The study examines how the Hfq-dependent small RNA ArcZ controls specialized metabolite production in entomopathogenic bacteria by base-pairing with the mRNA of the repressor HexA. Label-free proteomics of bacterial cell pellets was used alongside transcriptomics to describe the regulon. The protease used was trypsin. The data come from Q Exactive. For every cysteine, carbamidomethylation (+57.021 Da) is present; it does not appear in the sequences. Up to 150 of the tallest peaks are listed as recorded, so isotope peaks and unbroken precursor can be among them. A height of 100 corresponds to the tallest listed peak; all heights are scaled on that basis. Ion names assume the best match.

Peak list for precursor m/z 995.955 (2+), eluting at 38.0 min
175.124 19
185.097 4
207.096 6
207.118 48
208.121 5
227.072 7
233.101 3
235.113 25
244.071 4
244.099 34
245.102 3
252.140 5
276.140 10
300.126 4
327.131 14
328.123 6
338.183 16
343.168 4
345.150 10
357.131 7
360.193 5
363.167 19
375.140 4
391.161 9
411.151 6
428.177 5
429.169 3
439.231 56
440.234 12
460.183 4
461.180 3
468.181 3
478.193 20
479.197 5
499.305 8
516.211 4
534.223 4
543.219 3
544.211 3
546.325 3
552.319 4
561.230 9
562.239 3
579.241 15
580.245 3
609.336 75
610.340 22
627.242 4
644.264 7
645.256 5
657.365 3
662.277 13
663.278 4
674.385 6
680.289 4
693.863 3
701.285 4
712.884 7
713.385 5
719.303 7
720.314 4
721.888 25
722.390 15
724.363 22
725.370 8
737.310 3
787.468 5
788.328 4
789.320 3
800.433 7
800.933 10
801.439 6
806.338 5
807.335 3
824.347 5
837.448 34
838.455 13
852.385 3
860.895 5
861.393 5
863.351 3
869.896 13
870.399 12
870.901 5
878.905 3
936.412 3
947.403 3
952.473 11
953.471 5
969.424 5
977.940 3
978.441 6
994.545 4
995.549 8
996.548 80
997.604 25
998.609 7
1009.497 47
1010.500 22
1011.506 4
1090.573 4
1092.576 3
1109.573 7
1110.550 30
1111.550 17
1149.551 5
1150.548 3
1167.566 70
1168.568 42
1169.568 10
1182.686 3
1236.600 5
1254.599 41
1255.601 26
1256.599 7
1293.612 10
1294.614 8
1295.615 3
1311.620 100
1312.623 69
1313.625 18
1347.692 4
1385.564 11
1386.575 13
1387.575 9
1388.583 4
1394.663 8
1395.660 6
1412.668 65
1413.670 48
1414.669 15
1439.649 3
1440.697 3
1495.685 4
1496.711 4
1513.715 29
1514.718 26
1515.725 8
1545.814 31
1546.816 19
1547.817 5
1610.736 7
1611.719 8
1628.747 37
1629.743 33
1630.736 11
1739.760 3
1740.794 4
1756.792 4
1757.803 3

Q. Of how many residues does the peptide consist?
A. 19 residues.

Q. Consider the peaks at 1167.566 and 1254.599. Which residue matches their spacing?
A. They sit 87.033 apart, and that matches serine (S) (residue mass 87.032).

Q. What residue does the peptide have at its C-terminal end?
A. Arginine, symbol R.

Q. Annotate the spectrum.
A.
ion	m/z
y2 +YR	338.183
y3 +T	439.231
y4 +I	552.319
y5 +G	609.336
y6 +N(+0.98)	724.363
y7 +L	837.448
y8 +D	952.473
y9 +G	1009.497
y10 +T	1110.550
y11 +G	1167.566
y12 +S	1254.599
y13 +G	1311.620
y14 +T	1412.668
y15 +T	1513.715
y16 +D	1628.747
y17 +Q	1756.792
y17^2+	878.905
b3 +SFQ	363.167
b4 +D	478.193
b5 +T	579.241
b6 +T	680.289
b7 +G	737.310
b8 +S	824.347
y11-H2O	1149.551
y12-H2O	1236.600
y13-H2O	1293.612
y14-H2O	1394.663
y16-H2O	1610.736
y16-NH3	1611.719
y17-NH3	1739.760
y17-H2O^2+	869.896
b4-H2O	460.183
b5-H2O	561.230
b6-H2O	662.277
b7-H2O	719.303
b8-H2O	806.338
b9-H2O	863.351
int FQD	391.161
y3 isotope	440.234
b4 isotope	479.197
b5-H2O isotope	562.239
b5 isotope	580.245
y5 isotope	610.340
b6-H2O isotope	663.278
b7-H2O isotope	720.314
y6 isotope	725.370
b8-H2O isotope	807.335
y7 isotope	838.455
y17-H2O^2+ isotope	870.399
y17-H2O^2+ 2nd isotope	870.901
y8 isotope	953.471
y9 isotope	1010.500
y9 2nd isotope	1011.506
y10 isotope	1111.550
y11-H2O isotope	1150.548
y11 isotope	1168.568
y11 2nd isotope	1169.568
y12 isotope	1255.601
y12 2nd isotope	1256.599
y13-H2O isotope	1294.614
y13-H2O 2nd isotope	1295.615
y13 isotope	1312.623
y13 2nd isotope	1313.625
y14-H2O isotope	1395.660
y14 isotope	1413.670
y14 2nd isotope	1414.669
y15 isotope	1514.718
y15 2nd isotope	1515.725
y16 isotope	1629.743
y16 2nd isotope	1630.736
y17 isotope	1757.803

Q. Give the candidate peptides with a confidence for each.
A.
#1 SFQDTTGSGTGDLN(+0.98)GITYR (99%)

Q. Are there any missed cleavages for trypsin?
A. No site was missed.

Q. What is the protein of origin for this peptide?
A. Alpha,alpha-phosphotrehalase (treC, A0A6L9JQR8), residues 20 to 38.

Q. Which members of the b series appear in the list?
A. b3, b4, b5, b6, b7 and b8.